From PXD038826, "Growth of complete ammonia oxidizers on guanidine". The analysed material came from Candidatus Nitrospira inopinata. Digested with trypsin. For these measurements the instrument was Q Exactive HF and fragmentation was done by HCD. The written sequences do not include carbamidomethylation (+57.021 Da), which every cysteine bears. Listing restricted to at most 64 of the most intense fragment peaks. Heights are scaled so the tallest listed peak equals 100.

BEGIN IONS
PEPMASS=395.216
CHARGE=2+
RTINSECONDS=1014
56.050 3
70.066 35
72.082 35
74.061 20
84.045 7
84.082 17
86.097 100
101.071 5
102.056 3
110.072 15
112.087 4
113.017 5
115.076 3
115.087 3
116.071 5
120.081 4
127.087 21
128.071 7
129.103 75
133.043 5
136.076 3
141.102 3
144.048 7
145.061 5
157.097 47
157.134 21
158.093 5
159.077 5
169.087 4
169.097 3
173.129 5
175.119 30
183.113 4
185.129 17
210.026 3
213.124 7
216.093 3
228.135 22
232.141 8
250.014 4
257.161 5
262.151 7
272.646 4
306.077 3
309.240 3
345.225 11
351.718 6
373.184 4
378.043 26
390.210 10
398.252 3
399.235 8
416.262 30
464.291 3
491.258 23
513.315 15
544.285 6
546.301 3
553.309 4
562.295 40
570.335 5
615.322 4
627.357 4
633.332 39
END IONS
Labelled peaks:
175.119,y(1)
262.151,y(2)
390.210,y(3)
491.258,y(4)
562.295,y(5)
633.332,y(6)
157.097,b(1)
228.135,b(2)
158.093,y(1)-NH3
373.184,y(3)-NH3
544.285,y(5)-H2O
272.646,y(5)-H2O^2+
129.103,a(1)
74.061,imm(T)
84.045,imm(Q-NH3)
86.097,imm(L/I)
101.071,imm(Q)
112.087,imm(R-NH3)
Proposed peptide: [+43.0058]-LAATQSR
Conf.: 0.85
PTMs: carbamylation on the N-terminus | Molecular formula: C31H56N12O12 | Calculated monoisotopic mass: 788.4141 Da | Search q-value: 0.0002 | Residues the ladder does not order: none